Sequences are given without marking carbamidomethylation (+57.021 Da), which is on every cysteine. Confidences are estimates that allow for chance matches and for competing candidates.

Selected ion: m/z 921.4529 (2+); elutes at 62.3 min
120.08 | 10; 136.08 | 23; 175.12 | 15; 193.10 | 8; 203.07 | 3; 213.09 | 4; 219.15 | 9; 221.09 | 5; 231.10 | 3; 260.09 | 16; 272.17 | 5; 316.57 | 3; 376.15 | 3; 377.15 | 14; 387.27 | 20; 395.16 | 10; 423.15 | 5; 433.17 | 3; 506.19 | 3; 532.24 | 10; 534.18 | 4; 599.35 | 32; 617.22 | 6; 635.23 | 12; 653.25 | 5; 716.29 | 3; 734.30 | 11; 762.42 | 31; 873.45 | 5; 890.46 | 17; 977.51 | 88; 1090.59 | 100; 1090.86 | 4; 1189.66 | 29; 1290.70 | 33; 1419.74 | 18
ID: SN[+0.9840]GYETVLSQYPDLVR, probability 0.98
Elemental formula: C81H124N20O29
Theoretical neutral mass: 1840.8843 Da
Backbone bonds with an ion: 11 of 15
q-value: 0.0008
Fragment ions: y1 = 175.12, y3 = 387.27, y5 = 599.35, y6 = 762.42, y8 = 977.51, y9 = 1090.59, y10 = 1189.66, y11 = 1290.70, y12 = 1419.74, b2 = 203.07, b3 = 260.09, b4 = 423.15, b6 = 653.25, y7-NH3 = 873.45, b5-H2O = 534.18, b6-H2O = 635.23, b7-H2O = 734.30, a4 = 395.16, internal GY-CO = 193.10, internal PD = 213.09, internal GY = 221.09, internal ET = 231.10, internal YPD = 376.15, immonium Y = 136.08

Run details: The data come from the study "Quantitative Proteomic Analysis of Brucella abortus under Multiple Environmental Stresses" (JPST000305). Source organism: Brucella abortus. Sample conditions: strain: 104-M; material: cells. Protease: trypsin. Source instrument: Q Exactive.